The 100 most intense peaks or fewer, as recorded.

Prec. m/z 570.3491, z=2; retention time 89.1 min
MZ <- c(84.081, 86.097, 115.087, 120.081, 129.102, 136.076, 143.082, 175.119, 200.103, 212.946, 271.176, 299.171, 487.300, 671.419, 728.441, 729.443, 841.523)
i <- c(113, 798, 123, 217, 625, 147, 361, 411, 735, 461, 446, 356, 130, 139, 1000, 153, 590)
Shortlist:
1. AAGVLGAIGAIAR (confidence 99%)
Chemical formula: C50H90N16O14
Theoretical neutral mass: 1138.6822 Da
Share of listed intensity explained: 77%
Bonds covered: 7 of 12
Residues the ladder does not order: A7-I8, G9-A12
Peak identities: 86.10: imm L/I, 115.09: a2, 143.08: b2, 175.12: y1, 200.10: b3, 271.18: a4, 299.17: b4, 487.30: y5, 671.42: y7, 728.44: y8, 729.44: y8 M+1, 841.52: y9

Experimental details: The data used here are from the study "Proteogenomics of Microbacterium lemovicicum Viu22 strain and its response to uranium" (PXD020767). The material is from Microbacterium sp. LEw-1055. The sample: strain: Viu22. Digestion enzyme: trypsin. The mass spectrometer used for acquisition was Q Exactive HF.